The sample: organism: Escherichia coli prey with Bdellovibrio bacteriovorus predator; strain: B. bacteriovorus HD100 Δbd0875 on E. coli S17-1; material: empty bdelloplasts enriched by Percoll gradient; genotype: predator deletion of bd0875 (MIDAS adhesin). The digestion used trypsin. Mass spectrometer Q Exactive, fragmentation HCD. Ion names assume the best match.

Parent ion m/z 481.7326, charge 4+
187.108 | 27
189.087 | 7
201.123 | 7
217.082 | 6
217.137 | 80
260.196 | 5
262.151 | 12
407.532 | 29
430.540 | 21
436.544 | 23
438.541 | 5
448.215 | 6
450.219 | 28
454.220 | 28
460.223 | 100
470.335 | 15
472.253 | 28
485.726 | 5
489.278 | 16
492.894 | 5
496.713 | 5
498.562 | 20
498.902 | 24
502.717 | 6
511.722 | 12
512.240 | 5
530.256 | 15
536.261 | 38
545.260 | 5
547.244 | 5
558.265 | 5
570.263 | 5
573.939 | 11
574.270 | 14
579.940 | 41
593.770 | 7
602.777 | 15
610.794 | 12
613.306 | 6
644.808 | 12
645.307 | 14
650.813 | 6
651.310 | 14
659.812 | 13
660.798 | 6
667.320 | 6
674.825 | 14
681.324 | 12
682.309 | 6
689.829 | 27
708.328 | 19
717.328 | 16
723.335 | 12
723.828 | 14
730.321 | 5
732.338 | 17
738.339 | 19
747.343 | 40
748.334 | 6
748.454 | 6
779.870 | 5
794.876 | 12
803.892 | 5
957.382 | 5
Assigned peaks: no assignments
Leading candidate: not identified
Neutral mass: 1922.901 Da